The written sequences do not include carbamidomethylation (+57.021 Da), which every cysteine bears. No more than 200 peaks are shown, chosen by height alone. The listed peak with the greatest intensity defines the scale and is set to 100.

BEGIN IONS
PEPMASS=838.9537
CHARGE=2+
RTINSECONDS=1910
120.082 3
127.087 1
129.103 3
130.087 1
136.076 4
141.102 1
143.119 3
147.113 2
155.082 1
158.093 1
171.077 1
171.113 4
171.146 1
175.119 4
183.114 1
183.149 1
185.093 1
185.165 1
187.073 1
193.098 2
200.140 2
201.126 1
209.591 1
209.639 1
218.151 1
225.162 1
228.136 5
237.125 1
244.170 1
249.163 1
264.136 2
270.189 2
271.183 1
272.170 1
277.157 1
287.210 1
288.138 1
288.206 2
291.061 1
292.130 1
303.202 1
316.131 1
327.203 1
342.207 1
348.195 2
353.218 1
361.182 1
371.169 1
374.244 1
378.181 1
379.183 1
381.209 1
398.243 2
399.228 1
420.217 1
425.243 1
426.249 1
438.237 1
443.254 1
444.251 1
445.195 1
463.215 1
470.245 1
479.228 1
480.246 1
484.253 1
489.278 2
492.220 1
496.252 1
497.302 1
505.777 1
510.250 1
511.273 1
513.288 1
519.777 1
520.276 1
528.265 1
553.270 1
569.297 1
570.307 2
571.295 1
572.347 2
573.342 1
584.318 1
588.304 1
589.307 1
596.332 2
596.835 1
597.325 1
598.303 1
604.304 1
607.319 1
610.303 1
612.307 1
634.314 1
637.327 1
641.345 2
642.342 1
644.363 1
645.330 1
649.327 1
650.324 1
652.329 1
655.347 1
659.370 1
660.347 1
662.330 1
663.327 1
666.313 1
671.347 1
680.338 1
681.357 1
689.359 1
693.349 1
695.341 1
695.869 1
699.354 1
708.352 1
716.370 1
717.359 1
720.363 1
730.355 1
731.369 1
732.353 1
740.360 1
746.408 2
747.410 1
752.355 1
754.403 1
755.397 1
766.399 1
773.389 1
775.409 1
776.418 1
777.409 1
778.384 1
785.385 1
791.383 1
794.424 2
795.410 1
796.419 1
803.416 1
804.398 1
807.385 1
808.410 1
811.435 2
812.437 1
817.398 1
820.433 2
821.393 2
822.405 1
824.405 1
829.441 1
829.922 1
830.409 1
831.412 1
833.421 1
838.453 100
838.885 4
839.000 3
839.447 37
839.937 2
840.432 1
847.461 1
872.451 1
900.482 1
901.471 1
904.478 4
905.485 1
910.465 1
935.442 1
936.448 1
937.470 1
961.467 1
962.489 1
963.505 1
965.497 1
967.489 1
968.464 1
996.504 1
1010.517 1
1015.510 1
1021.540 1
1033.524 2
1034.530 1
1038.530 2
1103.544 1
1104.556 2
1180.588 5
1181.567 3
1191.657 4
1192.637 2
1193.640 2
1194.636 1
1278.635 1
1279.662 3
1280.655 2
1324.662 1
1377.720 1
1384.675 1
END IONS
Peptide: AVVQVFEGTSGIDAK[Formyl]K
Confidence: 0.90
Share of listed intensity explained: 15%; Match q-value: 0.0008; Source protein: V-type proton ATPase subunit B, brain isoform (ATP6V1B2, P21281); Location: 94-109; Precursor neutral mass: 1675.893 Da; Order not fixed by the main ion series: A1-V2, V3-Q4, G11-I12
Ion assignments:
y1 147.11
y2 303.20
y3 374.24
y4 489.28
y6 659.37
y7 746.41
y8 847.46
y9 904.48
y10 1033.52
y11 1180.59
y12 1279.66
b2 171.11
b4 398.24
b5 497.30
y1-H2O 129.10
y1-NH3 130.09
y8-H2O 829.44
y10-H2O 1015.51
y15-H2O++ 794.42
b4-NH3 381.21
a2 143.12
int(VVQ) 327.20
immonium F 120.08
y7 M+1 747.41
y9 M+1 905.49
y10 M+1 1034.53
y12 M+1 1280.66

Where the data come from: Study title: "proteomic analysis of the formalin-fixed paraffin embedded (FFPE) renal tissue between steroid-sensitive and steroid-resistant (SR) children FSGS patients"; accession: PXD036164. Sampled organism(s): Homo sapiens. Sample conditions: material: kidney biopsy, formalin-fixed paraffin-embedded; clinical group: focal segmental glomerulosclerosis (children). The peptides result from digestion with trypsin. Mass spectrometer: Q Exactive HF. Fragmentation method: HCD.